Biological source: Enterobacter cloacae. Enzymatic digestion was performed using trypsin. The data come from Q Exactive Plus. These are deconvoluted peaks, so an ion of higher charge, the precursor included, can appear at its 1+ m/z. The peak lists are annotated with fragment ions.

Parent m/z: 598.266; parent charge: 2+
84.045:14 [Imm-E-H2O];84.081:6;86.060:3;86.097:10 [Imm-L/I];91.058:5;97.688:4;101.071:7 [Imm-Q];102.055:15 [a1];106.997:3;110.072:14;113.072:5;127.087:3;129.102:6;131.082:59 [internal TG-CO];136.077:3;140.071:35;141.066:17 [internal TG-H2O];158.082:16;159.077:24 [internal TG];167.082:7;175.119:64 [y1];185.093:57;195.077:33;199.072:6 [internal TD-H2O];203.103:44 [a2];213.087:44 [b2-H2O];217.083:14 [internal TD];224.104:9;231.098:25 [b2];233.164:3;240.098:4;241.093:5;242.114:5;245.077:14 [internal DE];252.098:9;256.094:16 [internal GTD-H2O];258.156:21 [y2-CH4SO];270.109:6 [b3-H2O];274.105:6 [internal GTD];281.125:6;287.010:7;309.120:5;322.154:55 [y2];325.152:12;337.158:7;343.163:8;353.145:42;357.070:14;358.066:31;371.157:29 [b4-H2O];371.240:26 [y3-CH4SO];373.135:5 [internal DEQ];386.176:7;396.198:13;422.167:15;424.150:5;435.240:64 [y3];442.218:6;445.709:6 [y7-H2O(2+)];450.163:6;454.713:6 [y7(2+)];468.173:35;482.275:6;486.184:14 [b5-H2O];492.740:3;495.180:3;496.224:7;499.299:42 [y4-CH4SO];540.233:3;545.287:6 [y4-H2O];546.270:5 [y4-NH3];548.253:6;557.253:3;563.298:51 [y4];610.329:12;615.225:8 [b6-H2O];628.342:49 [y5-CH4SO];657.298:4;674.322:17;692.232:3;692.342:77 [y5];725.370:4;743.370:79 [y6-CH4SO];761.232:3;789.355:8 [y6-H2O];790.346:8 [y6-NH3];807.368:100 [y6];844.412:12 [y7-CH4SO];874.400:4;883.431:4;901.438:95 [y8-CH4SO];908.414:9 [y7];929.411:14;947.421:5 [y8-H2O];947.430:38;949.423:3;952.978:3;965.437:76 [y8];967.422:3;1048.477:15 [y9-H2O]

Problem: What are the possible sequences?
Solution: ETGTDEQLM[Oxidation]R 0.99

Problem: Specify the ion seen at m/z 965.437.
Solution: That's y8 at m/z 965.437, in other words the last 8 residues (GTDEQLMR), charge 1+.

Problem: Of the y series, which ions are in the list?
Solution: y1, y2, y3, y4, y5, y6, y7 and y8.